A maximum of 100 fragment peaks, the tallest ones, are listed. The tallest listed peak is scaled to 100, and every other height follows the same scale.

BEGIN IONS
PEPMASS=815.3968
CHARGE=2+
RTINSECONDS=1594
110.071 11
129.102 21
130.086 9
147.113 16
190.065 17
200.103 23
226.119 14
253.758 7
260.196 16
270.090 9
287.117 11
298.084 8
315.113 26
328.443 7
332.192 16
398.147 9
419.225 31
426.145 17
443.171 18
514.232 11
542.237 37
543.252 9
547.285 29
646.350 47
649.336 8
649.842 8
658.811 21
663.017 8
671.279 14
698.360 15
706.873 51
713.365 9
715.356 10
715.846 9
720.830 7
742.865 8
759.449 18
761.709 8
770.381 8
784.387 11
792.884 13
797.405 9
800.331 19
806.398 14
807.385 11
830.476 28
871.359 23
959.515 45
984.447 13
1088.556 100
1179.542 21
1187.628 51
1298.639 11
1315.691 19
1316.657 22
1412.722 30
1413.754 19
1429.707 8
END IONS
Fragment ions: 147.113 y1 +K; 332.192 y3 +GQ; 419.225 y4 +S; 547.285 y5 +Q; 646.350 y6 +V; 759.449 y7 +I; 830.476 y8 +A; 959.515 y9 +E; 1088.556 y10 +E; 1187.628 y11 +V; 1315.691 y12 +Q; 1412.722 y13 +P; 706.873 y13^2; 315.113 b2 +[+57.0215]-C[+57.0215]P; 443.171 b3 +Q; 542.237 b4 +V; 671.279 b5 +E; 800.331 b6 +E; 871.359 b7 +A; 984.447 b8 +I; 129.102 y1-18; 130.086 y1-17; 1298.639 y12-17; 649.336 y12-18^2; 649.842 y12-17^2; 698.360 y13-17^2; 426.145 b3-17; 190.065 a1; 287.117 a2; 806.398 precursor-18^2; 226.119 int. PQ
Proposed peptide: [+57.0215]-C[+57.0215]PQVEEAIVQSGQK (prob. 0.90)
Modified residues: carbamidomethylation on the N-terminus and carbamidomethylation on C1; Formula: C67H112N20O25S; Monoisotopic mass: 1628.7828 Da; Error: -2.3 ppm; Share of listed intensity explained: 71%; Cleavages seen: 12 of 13; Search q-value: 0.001; Protein match: Guanine nucleotide-binding protein-like 3 (GNL3, Q9BVP2); Precursor neutral mass: 1628.779 Da

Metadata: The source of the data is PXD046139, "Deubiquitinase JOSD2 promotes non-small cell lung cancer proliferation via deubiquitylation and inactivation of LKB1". The sample originates from Homo sapiens. Sample conditions: material: cell lysate affinity pull-down. Proteins were cut into peptides with trypsin. Measured on Q Exactive Plus (HCD).